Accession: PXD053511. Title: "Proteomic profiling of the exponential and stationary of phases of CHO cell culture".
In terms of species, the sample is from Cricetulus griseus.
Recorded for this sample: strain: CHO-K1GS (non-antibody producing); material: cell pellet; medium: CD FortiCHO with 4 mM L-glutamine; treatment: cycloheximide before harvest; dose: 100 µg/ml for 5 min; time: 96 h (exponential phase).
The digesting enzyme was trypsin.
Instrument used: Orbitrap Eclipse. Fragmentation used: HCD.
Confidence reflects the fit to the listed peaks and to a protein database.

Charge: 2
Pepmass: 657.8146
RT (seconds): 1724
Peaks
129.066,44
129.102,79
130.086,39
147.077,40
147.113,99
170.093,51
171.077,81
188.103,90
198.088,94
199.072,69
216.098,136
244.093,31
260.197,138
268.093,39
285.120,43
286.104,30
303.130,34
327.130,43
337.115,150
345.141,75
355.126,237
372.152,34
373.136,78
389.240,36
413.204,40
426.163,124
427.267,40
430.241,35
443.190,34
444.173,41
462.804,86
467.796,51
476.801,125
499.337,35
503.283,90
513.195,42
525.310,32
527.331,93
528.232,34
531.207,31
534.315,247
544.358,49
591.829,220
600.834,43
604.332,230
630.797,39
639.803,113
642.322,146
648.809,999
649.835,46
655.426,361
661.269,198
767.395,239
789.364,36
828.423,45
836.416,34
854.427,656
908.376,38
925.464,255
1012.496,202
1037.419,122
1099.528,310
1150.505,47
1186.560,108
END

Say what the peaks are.
- y1+, 147.113
- y2+, 260.197
- y3+, 389.240
- y4+, 503.283
- y5+, 604.332
- y6+, 767.395
- y7+, 854.427
- y8+, 925.464
- y9+, 1012.496
- y10+, 1099.528
- y11+, 1186.560
- b2+, 216.098
- b3+, 303.130
- y1-H2O+, 129.102
- y1-NH3+, 130.086
- y7-H2O+, 836.416
- b2-H2O+, 198.088
- b2-NH3+, 199.072
- b3-H2O+, 285.120
- b3-NH3+, 286.104
- b4-H2O+, 372.152
- b4-NH3+, 373.136
- b5-H2O+, 443.190
- b5-NH3+, 444.173
- b6-NH3+, 531.207
- b9-H2O+, 908.376
- b10-H2O+, 1037.419
- b11-H2O+, 1150.505
- a2+, 188.103
- prec-H2O++, 648.809
- int(NE), 244.093
- int(TNE-H2O), 327.130
- int(TNE), 345.141

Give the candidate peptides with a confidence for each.
QSSSASYTNELK - firm
Probably co-isolated: RGVTIKPTVDDD (2+, m/z 658.35): b5+ 527.331, b6+ 655.426, y6+ 661.269, y7+ 789.364